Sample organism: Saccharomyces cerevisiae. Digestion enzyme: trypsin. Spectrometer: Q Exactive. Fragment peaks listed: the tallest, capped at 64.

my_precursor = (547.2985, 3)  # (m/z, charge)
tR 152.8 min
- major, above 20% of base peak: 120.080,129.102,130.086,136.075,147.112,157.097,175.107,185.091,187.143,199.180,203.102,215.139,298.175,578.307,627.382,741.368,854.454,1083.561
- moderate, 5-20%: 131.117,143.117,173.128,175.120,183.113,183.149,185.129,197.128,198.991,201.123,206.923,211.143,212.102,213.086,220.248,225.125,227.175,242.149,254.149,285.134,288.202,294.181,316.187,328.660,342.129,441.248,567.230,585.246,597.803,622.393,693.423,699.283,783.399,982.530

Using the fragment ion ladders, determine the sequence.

Precursor m/z 547.2985, charge 3+, neutral mass 1638.874 Da.

The y series is read from the C-terminus and starts from water plus a proton (19.018):
y1 147.112: +128.094 = K
y2 294.181: +147.069 = F
y3 441.248: +147.067 = F
y4 578.307: +137.059 = H
y5 741.368: +163.061 = Y
y6 854.454: +113.086 = L/I
y8 1083.561: +229.107 = a gap that may be Q + T (this step gives no order)
MH+ exceeds the last y ion by 556.32, corresponding to unidentified residues

Take a proton (1.007) as the start and read the b series from the N-terminus:
b2 203.102: +202.095 = a gap that may be A + M, or T + T (this step gives no order)
b3 316.187: +113.085 = L/I

The complement of y 1083.561 lies 241.14 from b 316.187: a gap that may be L/I + Q (this step gives no order)

These steps get as far as (202.095 Da)L(241.14 Da)(229.107 Da)LYHFFK, leaving the gaps open. L = Leu or Ile.

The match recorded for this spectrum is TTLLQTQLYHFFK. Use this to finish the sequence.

The gap of 202.095 is TT, calculated 202.095.
The gap of 241.14 is LQ, calculated 241.143.
The gap of 229.107 is TQ, calculated 229.106.
Its calculated mass is 1638.877 Da, and the precursor gives 1638.874.

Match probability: 99%
Labelled peaks: y(1) 147.112, y(2) 294.181, y(3) 441.248, y(4) 578.307, y(5) 741.368, y(6) 854.454, y(8) 1083.561, b(2) 203.102, b(3) 316.187, y(1)-H2O 129.102, y(1)-NH3 130.086, y(9)-NH3++ 597.803, b(2)-H2O 185.091, b(3)-H2O 298.175, a(2) 175.107, int. TL-CO 187.143, int. TL-H2O 197.128, int. LL-CO 199.180, int. TL 215.139, int. LL 227.175, int. LQ 242.149, int. HF 285.134, imm F 120.080, imm Y 136.075